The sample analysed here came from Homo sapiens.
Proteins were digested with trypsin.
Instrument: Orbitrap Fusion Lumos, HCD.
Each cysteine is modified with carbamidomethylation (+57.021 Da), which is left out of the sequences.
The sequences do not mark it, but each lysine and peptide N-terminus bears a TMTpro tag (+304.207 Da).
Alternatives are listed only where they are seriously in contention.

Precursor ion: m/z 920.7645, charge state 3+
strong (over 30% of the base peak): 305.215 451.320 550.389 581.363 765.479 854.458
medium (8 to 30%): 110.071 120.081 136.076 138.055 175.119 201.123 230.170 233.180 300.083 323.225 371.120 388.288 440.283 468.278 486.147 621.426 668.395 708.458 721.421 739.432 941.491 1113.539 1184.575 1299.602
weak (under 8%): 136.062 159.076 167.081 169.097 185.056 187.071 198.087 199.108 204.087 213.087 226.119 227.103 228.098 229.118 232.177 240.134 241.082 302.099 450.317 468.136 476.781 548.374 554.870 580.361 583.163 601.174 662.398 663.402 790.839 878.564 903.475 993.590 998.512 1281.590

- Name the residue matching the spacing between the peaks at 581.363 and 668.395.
  Taking the difference yields 87.032, in agreement with serine (S), residue mass 87.032.

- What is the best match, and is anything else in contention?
  1. YLSADSGDADDS(+79.97)DADLGSAVK (confident, 99%)

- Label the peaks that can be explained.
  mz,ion
451.320,y1
550.389,y2
621.426,y3
708.458,y4
765.479,y5
878.564,y6
993.590,y7
468.278,b1
581.363,b2
668.395,b3
739.432,b4
854.458,b5
941.491,b6
998.512,b7
1113.539,b8
1184.575,b9
1299.602,b10
721.421,b4-H2O
1281.590,b10-H2O
440.283,a1
159.076,internal SA
187.071,internal AD
201.123,internal LS
229.118,internal DL
302.099,internal DAD
136.076,imm. Y
305.215,intact tag

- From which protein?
  Transcription termination factor 1 (TTF1, Q15361), residues 476 to 496.

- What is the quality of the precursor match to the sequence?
  Calculated m/z: 920.7630; error: +1.6 ppm.